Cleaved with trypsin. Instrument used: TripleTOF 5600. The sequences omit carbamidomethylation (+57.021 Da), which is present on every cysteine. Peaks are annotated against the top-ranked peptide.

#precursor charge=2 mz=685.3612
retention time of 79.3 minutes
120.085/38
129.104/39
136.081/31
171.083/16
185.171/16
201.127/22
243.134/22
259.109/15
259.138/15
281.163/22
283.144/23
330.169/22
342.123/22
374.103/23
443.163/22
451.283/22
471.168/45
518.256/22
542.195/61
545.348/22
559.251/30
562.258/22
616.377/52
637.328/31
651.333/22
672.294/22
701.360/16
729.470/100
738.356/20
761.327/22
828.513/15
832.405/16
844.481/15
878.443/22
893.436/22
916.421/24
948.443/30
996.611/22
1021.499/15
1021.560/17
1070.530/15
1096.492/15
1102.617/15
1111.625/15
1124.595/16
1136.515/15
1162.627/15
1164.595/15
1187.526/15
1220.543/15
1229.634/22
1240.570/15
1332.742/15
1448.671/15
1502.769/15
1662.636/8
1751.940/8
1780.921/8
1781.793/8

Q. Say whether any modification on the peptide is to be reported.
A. Yes, specifically cyclisation to pyroglutamate on the N-terminus and oxidation on M2.

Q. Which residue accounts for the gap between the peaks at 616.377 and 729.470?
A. It works out to 113.093, which fits leucine or isoleucine (L/I) (residue mass 113.084).

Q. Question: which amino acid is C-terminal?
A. Residue: arginine (R).

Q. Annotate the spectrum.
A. 545.35 [y(5)], 616.38 [y(6)], 729.47 [y(7)], 996.61 [y(10)], 1111.63 [y(11)], 374.10 [b(3)], 542.20 [b(5)]

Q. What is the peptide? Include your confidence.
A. [Gln->pyro-Glu]-QM[Oxidation]DPAVIAGIISR 0.99